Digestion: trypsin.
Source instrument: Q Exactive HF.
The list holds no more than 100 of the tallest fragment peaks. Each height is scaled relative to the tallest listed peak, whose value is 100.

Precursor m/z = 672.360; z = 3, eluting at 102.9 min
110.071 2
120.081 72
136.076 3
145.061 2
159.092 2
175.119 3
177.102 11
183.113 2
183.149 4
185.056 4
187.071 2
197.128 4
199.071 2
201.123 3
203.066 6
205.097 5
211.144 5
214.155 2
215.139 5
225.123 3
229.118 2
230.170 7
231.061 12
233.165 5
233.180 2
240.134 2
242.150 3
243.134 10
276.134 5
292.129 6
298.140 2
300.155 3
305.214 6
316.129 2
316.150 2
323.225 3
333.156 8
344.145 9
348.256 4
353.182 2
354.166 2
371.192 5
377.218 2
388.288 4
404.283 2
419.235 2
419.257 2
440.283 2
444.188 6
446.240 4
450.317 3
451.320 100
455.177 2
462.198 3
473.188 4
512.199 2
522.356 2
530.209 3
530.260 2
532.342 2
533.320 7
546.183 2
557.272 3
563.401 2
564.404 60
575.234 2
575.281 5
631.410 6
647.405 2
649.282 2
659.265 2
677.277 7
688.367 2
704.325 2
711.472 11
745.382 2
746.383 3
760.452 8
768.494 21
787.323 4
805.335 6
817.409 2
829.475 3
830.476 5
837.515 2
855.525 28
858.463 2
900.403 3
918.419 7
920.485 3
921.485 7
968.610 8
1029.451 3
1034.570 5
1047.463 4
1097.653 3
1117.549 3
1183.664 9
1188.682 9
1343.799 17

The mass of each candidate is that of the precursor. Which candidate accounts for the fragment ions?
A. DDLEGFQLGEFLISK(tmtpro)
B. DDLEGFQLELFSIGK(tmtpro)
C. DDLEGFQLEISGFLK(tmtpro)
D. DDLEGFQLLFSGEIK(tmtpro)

The peptide is DDLEGFQLEISGFLK(tmtpro) (C).

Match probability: 0.99
Explained peaks: 451.320 (y1); 564.404 (y2); 711.472 (y3); 768.494 (y4); 855.525 (y5); 968.610 (y6); 1097.653 (y7); 231.061 (b2); 344.145 (b3); 473.188 (b4); 530.209 (b5); 677.277 (b6); 805.335 (b7); 918.419 (b8); 1047.463 (b9); 837.515 (y5-H2O); 419.257 (y5-H2O++); 455.177 (b4-H2O); 512.199 (b5-H2O); 659.265 (b6-H2O); 787.323 (b7-H2O); 900.403 (b8-H2O); 1029.451 (b9-H2O); 203.066 (a2); 316.150 (a3); 649.282 (a6); 145.061 (int(SG)); 177.102 (int(GF-CO)); 183.113 (int(IS-H2O)); 187.071 (int(EG)); 201.123 (int(IS)); 205.097 (int(GF)); 214.155 (int(QL-CO)); 215.139 (int(LE-CO)); 225.123 (int(LE-H2O)); 229.118 (int(DL)); 242.150 (int(QL)); 243.134 (int(LE)); 276.134 (int(FQ)); 292.129 (int(SGF)); 300.155 (int(LEG)); 333.156 (int(GFQ)); 353.182 (int(QLE-H2O)); 371.192 (int(QLE)); 446.240 (int(GFQL)); 462.198 (int(EGFQ)); 120.081 (imm F); 305.214 (cleaved tag)